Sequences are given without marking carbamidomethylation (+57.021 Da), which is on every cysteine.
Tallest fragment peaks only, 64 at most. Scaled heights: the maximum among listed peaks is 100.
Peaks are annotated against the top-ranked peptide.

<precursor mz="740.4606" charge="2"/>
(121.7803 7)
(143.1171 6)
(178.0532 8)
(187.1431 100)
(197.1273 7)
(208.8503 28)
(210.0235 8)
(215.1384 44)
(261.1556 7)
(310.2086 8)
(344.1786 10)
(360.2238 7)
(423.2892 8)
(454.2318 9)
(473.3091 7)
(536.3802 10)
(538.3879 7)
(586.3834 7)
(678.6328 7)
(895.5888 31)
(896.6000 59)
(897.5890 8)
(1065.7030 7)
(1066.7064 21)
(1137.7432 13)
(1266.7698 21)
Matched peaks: y2 +NK 261.1556 | y3 +V 360.2238 | y4 +L 473.3091 | y5 +L 586.3834 | y8 +PVI 895.5888 | y10 +GL 1065.7030 | b2 +TL 215.1384 | b3 +E 344.1786 | b2-H2O 197.1273 | b5-H2O 454.2318 | a2 187.1431 | int(PVILL) 536.3802
Best hit: TLEAGLPVILLVNK
P(correct): 99%
Runners-up: none in contention
Chemical formula: C69H122N16O19 | Theoretical neutral mass: 1478.9072 Da | Error: -0.4 ppm | Share of listed intensity explained: 54% | Bond coverage: 8 of 13 | Protein: Large ribosomal subunit assembly factor BipA (bipA, A0A9R0P5I1) | Position in protein: 136-149 | Organism: Amycolatopsis mediterranei

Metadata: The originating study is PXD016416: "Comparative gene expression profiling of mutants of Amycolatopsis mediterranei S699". The sample was taken from Amycolatopsis mediterranei S699. Experimental condition: material: cells. Proteolytic enzyme: trypsin. Mass spectrometer: Q Exactive.